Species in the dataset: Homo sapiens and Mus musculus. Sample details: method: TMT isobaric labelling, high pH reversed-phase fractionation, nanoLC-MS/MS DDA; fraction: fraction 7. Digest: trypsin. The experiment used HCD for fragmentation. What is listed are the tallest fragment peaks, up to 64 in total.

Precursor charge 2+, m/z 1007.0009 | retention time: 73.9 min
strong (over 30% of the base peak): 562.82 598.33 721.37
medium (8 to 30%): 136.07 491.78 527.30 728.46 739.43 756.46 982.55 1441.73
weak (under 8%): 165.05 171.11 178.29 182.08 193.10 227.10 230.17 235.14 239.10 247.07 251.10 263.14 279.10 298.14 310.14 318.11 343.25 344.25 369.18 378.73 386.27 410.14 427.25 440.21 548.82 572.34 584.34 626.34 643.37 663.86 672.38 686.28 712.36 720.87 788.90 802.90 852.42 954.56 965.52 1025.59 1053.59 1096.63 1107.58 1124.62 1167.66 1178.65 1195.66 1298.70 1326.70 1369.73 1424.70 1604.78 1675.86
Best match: [TMT6plex]-RGEAIPEAAAMDYVAGY
How sure: 99%
PTMs: a TMT 6/10/11-plex tag on the N-terminus; Precursor mass error: -0.2 ppm; Protein match: Oxaloacetate tautomerase FAHD1, mitochondrial (Fahd1, Q8R0F8); Taxon: Mus musculus; Precursor neutral mass: 2011.987 Da; Cleavage: one end was not made by the enzyme
Explained peaks:
imm(Y)	136.07
internal-VA	171.11
y1	182.08
internal-PE	227.10
whole tag	230.17
y2	239.10
internal-MD	247.07
internal-DY-CO	251.10
internal-DY	279.10
internal-PEA	298.14
y3	310.14
internal-AMD	318.11
internal-PEAA	369.18
b1	386.27
internal-MDY	410.14
internal-PEAAA	440.21
b8^2+	527.30
b9^2+	562.82
b3	572.34
b10^2+	598.33
b4-NH3	626.34
b4	643.37
b11^2+	663.86
b12-H2O^2+	712.36
b12^2+	721.37
a5	728.46
b5-NH3	739.43
b5	756.46
b13^2+	802.90
b7-NH3	965.52
b7	982.55
a8	1025.59
b8	1053.59
a9	1096.63
b9	1124.62
a10	1167.66
b10	1195.66
a11	1298.70
b11	1326.70
b12-NH3	1424.70
b12	1441.73
b13	1604.78